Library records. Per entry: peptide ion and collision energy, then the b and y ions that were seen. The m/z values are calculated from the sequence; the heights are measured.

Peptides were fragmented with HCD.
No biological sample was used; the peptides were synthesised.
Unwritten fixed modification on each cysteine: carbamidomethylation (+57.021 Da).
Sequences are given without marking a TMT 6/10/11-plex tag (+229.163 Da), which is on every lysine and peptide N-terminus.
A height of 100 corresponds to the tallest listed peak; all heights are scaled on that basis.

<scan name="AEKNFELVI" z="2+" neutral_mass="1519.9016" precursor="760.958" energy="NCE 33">
<Mz>231.1703 301.2073 430.2499 451.2790 524.8132 589.3345 645.8765 695.4108 1091.6663 1177.6617 1290.7458</Mz>
<intensity>3 2 3 4 7 75 100 81 1 2 1</intensity>
<annotation>"y2" "b1" "b2" "b4++" "b5++" "b6++" "b7++" "b8++" "y7" "b6" "b7"</annotation>
</scan>

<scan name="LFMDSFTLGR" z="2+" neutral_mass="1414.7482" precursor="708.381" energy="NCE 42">
<Mz>175.1190 232.1404 343.2543 345.2245 446.2722 490.3227 593.3406 621.3632 680.3726 736.3901 795.3995 823.4221 926.4400 970.4905 1071.5382 1073.5084</Mz>
<intensity>87 24 87 19 11 42 8 16 100 57 14 36 10 14 9 21</intensity>
<annotation>"y1" "y2" "b1" "y3" "y4" "b2" "y5" "b3" "y6" "b4" "y7" "b5" "y8" "b6" "b7" "y9"</annotation>
</scan>

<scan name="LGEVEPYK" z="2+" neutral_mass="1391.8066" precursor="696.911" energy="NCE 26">
<Mz>343.2543 529.3184 628.3867 636.3918 757.4293 765.4344 1050.5669</Mz>
<intensity>25 50 25 100 75 25 25</intensity>
<annotation>"b1" "b3" "b4" "y3" "b5" "y4" "y7"</annotation>
</scan>

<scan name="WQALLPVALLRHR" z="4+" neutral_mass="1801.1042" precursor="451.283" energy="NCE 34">
<Mz>175.1190 312.1779 321.2066 383.2458 416.2495 432.7800 481.3063 537.8484 544.3081 594.3904 615.3452 629.9089 728.4293 765.4842 841.5134</Mz>
<intensity>10 3 9 7 3 9 100 22 16 6 34 3 20 1 2</intensity>
<annotation>"y1" "y2" "y8+++" "y6++" "b1" "y7++" "y8++" "y9++" "b2" "y10++" "b3" "y11++" "b4" "y6" "b5"</annotation>
</scan>